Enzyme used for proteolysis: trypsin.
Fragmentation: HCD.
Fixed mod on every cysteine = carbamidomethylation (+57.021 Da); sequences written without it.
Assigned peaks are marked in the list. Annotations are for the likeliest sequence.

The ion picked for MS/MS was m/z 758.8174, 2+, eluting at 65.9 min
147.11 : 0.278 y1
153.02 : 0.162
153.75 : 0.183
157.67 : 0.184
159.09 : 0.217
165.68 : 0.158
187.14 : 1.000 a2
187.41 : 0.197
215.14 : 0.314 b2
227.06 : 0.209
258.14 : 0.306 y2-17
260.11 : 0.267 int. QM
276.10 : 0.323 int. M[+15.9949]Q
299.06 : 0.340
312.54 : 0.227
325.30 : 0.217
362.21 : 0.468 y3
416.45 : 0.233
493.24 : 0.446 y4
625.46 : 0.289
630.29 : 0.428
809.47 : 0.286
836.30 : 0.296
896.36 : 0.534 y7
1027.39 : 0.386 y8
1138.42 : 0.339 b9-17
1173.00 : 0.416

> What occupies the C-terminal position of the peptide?
Lysine, K.

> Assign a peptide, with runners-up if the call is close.
TLM[+15.9949]QMCQDMSQK (0.99)

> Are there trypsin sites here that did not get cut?
No missed sites.

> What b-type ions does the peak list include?
b2.

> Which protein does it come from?
Uncharacterized protein (Bd2212, Q6ML11, Bdellovibrio bacteriovorus), residues 376 to 387.

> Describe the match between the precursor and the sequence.
The computed m/z is 758.8168; the error is therefore +0.8 ppm.